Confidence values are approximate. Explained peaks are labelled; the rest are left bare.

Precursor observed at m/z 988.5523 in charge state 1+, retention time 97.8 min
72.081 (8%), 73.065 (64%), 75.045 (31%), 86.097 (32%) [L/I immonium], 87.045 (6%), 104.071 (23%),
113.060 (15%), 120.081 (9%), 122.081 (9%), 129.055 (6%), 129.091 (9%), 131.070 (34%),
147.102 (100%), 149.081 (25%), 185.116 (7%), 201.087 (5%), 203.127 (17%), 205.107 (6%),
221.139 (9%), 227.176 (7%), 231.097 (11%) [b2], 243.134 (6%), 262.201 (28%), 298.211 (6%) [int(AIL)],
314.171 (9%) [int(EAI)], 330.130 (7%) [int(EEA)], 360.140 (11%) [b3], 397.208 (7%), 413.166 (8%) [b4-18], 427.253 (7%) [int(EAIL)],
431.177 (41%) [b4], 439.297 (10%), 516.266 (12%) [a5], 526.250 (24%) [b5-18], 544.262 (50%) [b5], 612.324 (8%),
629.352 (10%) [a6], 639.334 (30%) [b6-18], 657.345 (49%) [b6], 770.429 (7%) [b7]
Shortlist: {"TEEAILISL": 0.99}
Elemental formula: C44H77N9O16 | Matched intensity: 41% | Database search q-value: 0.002 | Source protein: 28S rRNA (uridine-N(3))-methyltransferase (SPOUT1, Q5T280) | Residues: 353-361 | Protein's organism: Homo sapiens | Neutral mass: 987.545 Da

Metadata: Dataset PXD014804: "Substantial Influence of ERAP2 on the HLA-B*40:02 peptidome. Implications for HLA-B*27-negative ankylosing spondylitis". This one is from Homo sapiens. No protease step here; the peptides were measured undigested. Spectra were acquired by HCD fragmentation; the instrument was Q Exactive.